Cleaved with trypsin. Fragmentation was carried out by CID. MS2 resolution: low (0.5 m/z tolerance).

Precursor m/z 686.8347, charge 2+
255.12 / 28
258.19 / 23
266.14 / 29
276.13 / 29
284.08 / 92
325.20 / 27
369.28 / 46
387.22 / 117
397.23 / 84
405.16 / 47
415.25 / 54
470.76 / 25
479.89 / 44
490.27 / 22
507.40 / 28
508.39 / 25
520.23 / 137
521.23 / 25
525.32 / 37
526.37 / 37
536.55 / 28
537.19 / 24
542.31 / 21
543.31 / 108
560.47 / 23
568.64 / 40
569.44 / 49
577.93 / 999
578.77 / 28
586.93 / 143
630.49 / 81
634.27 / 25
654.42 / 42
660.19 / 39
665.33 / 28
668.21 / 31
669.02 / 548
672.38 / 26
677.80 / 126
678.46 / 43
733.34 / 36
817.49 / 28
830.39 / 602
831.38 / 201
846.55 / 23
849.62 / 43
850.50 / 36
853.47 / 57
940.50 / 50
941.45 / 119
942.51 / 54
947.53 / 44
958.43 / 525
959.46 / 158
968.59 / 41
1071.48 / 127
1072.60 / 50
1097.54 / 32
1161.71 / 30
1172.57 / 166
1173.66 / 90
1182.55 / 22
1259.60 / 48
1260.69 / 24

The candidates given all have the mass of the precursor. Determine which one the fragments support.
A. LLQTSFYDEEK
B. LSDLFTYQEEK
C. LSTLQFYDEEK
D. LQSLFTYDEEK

C, which is LSTLQFYDEEK. In terms of matched b and y ions, the counts are 11 for A, 9 for B, 17 for C and 8 for D.

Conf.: confident, 99%
Marked peaks: 258.19 [y2-18], 276.13 [y2], 284.08 [b3-18], 387.22 [y3-18 or a4], 397.23 [b4-18], 405.16 [y3], 415.25 [b4], 479.89 [y7(2+)], 520.23 [y4], 521.23 [y4 isotope], 525.32 [b5-18], 543.31 [b5], 577.93 [y9-18(2+)], 586.93 [y9(2+)], 630.49 [y10(2+)], 665.33 [y5-18], 672.38 [b6-18], 677.80 [prec-18(2+)], 830.39 [y6], 831.38 [y6 isotope], 853.47 [b7], 941.45 [y7-17], 942.51 [y7-17 isotope], 958.43 [y7], 959.46 [y7 isotope], 968.59 [b8], 1071.48 [y8], 1072.60 [y8 isotope], 1097.54 [b9], 1172.57 [y9], 1173.66 [y9 isotope], 1259.60 [y10], 1260.69 [y10 isotope]